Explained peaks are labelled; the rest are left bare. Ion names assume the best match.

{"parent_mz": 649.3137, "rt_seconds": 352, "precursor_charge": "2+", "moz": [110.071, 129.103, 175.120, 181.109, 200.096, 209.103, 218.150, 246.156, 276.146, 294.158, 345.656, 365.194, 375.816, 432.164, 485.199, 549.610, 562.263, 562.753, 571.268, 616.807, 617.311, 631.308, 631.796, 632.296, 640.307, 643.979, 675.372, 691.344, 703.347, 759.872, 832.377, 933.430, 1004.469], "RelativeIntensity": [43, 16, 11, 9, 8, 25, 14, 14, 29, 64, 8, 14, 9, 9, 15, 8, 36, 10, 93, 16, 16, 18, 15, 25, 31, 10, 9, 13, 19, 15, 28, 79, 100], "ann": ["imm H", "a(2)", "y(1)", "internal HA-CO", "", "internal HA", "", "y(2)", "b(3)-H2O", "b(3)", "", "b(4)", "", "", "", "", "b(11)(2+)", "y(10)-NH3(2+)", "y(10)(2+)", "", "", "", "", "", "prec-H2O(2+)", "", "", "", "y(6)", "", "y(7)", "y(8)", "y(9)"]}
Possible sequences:
- GVHATEEAQEAR, probability 99%
Modifications: none | Formula: C52H84N18O21 | Calculated monoisotopic mass: 1296.6058 Da | Bond coverage: 7 of 11 | Protein: ABC transporter (DEACI_1420, A0A8S0WFJ1) | Organism: Acididesulfobacillus acetoxydans | Precursor neutral mass: 1296.613 Da

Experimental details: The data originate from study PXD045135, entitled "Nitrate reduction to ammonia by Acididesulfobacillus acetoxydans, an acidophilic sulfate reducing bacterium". The sample under study is from Acididesulfobacillus acetoxydans. The protein sample was treated with trypsin for digestion. Which instrument and fragmentation? Orbitrap Exploris 480 and HCD.